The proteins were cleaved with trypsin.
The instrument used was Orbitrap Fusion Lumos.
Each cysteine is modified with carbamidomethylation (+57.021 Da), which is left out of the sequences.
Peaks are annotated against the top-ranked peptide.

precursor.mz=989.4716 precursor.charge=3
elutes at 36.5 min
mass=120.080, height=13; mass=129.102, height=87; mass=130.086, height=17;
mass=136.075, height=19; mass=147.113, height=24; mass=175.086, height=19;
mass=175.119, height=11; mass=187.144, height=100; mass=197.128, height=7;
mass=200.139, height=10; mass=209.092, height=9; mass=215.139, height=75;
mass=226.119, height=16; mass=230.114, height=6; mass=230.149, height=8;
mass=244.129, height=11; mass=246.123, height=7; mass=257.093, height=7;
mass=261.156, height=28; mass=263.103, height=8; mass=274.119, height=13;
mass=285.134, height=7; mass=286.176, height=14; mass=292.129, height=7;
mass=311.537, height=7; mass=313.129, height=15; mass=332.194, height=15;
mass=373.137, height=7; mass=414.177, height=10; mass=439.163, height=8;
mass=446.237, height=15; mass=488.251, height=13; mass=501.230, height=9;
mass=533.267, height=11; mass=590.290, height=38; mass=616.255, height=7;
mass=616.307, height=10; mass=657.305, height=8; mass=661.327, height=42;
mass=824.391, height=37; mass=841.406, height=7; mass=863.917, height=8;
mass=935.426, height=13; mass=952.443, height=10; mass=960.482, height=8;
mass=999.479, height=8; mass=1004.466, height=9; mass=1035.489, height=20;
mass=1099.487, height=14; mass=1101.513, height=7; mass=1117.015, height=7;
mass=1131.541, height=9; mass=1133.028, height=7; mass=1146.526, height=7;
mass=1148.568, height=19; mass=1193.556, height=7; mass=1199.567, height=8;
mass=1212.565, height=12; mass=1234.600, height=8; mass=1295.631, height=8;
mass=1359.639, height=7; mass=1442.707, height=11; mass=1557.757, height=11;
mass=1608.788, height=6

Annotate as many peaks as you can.
y1 +K 147.11 | y2 +N 261.16 | y3 +A 332.19 | y4 +N 446.24 | y5 +S 533.27 | y6 +G 590.29 | y7 +A 661.33 | y8 +Y 824.39 | y9 +Q 952.44 | y10 +M(+15.99) 1099.49 | y11 +L 1212.57 | y12 +F 1359.64 | b2 +TL 215.14 | b3 +A 286.18 | b4 +W(+15.99) 488.25 | b5 +Q 616.31 | b8 +TKD 960.48 | y1-H2O 129.10 | y1-NH3 130.09 | y2-NH3 244.13 | y9-NH3 935.43 | y10-CH4SO 1035.49 | y11-CH4SO 1148.57 | y12-CH4SO 1295.63 | y20-NH3^2 1117.02 | b2-H2O 197.13 | b9-H2O 999.48 | b11-H2O 1199.57 | b13-H2O 1442.71 | a2 187.14 | AK internal 200.14 | QT internal 230.11 | TK internal 230.15 | AW(+15.99)-CO internal 246.12 | DF internal 263.10 | AW(+15.99) internal 274.12 | QY internal 292.13 | DGEA internal 373.14 | M(+15.99)QY internal 439.16 | immonium F 120.08 | immonium Y 136.08

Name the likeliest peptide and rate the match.
TLAW(+15.99)QTKDGEAKDFFLM(+15.99)QYAGSNANK [fairly high, 90%]

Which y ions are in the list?
y1, y2, y3, y4, y5, y6, y7, y8, y9, y10, y11 and y12.

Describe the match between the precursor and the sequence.
Using the theoretical m/z of 989.4712, one obtains an error of +0.5 ppm.

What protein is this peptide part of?
Trypsin (CTM53_08385, A0AAJ3RTS6), residues 869 to 894 (other genes whose proteins hold it: 3).

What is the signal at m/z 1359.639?
The peak at m/z 1359.639 is y12: the last 12 residues (FLMQYAGSNANK), charge 1+.